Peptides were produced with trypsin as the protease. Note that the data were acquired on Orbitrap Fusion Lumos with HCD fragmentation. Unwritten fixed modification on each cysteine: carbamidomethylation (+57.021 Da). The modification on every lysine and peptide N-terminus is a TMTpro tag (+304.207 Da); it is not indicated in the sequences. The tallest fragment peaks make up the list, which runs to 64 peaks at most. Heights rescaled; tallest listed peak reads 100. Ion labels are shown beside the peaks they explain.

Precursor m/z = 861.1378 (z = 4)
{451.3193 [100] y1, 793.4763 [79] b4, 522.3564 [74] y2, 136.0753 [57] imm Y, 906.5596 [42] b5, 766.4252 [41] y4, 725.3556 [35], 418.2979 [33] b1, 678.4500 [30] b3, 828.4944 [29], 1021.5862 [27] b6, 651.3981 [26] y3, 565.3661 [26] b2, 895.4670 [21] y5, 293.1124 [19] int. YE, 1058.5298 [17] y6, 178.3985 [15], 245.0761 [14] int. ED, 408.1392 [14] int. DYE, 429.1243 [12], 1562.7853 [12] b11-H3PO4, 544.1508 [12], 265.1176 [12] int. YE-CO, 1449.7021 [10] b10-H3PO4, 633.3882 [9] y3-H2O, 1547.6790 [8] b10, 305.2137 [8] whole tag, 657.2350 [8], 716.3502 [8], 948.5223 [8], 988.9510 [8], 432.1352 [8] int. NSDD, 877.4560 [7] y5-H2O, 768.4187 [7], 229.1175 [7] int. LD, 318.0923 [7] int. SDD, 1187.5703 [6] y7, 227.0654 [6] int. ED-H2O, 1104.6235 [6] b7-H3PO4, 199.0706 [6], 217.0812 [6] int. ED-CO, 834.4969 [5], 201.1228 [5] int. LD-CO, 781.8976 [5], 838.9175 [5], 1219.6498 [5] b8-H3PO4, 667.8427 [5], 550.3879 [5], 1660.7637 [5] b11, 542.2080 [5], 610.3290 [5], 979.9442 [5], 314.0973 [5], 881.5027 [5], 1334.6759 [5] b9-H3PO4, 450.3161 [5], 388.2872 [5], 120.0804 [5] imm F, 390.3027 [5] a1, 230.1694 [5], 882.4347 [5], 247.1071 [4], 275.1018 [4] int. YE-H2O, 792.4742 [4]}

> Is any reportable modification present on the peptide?
Yes. Modification list: phosphorylation on T7.

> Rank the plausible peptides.
IFLDLDT[+79.9663]DDDLNSDDYEYEDEAK, probability 0.99

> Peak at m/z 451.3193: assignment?
You are looking at y1 at m/z 451.3193, which corresponds to the last residue (K), charge 1+.